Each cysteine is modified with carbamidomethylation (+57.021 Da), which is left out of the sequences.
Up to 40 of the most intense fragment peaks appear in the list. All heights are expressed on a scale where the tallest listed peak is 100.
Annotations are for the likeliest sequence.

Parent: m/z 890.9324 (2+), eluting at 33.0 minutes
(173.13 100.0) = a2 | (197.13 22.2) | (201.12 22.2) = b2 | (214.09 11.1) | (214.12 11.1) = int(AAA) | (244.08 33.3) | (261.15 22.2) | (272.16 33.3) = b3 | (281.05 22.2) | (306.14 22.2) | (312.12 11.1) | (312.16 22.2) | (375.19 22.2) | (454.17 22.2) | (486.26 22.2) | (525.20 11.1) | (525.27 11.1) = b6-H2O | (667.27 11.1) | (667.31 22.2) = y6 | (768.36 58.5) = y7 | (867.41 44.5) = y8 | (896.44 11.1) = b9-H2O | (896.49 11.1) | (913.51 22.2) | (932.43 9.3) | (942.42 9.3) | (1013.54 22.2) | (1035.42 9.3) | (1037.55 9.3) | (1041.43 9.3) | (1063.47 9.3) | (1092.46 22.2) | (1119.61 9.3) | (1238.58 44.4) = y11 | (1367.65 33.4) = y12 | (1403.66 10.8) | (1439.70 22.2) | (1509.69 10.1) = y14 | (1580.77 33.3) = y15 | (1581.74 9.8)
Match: SLAAAEEEIVTSGFDNK, 0.90
PTMs: none | Theoretical neutral mass: 1779.8527 Da | Mass error: -1.4 ppm | Intensity explained: 50% | Cleavages seen: 7 of 16 | From protein: Actin-interacting protein 1-2 (LOC101504388, A0A1S2YEZ6) | Protein positions: 374-390 | Organism: Cicer arietinum | Observed mass: 1779.850 Da | Stretches of unproven order: S1-L2, E7-I9, S12-K17

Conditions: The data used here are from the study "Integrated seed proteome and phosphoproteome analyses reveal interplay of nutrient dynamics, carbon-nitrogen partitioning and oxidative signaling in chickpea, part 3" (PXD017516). Biological source: Cicer arietinum. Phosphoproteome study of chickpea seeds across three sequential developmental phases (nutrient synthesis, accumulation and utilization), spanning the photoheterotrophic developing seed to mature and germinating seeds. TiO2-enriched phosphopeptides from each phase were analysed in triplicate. Recorded for this sample: material: seed; extract: TiO2 phosphopeptide enrichment. Peptides were produced with trypsin as the protease. Measured on TripleTOF 6600.